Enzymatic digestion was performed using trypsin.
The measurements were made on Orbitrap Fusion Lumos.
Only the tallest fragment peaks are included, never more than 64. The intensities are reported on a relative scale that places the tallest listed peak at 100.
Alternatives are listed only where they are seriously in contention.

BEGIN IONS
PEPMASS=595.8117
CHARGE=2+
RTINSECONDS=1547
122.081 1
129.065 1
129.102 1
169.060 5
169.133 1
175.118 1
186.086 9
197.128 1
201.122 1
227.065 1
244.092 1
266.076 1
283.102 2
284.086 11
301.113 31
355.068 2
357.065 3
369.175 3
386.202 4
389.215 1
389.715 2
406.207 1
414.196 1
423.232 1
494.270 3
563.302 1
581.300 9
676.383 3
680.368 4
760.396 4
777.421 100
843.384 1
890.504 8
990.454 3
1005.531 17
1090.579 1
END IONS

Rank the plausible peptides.
GQDLPVSAFTR
Conf.: 99%

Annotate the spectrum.
y7	777.421
b3	301.113
y9	1005.531
b3-NH3	284.086
b2	186.086
y5	581.300
y8	890.504
b2-NH3	169.060
y6	680.368
a4	386.202
y7-NH3	760.396
y4	494.270
b3-H2O	283.102
y7++	389.215
internal PV	197.128
internal PV-CO	169.133
y3-NH3	406.207
b4	414.196
internal QD	244.092
y1	175.118
y3	423.232

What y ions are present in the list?
y1, y3, y4, y5, y6, y7, y8 and y9.

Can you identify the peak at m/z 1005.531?
m/z 1005.531, ion y9, the last 9 residues (DLPVSAFTR), charge 1+.

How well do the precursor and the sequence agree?
Compared with the calculated m/z (595.8118), the error amounts to -0.2 ppm.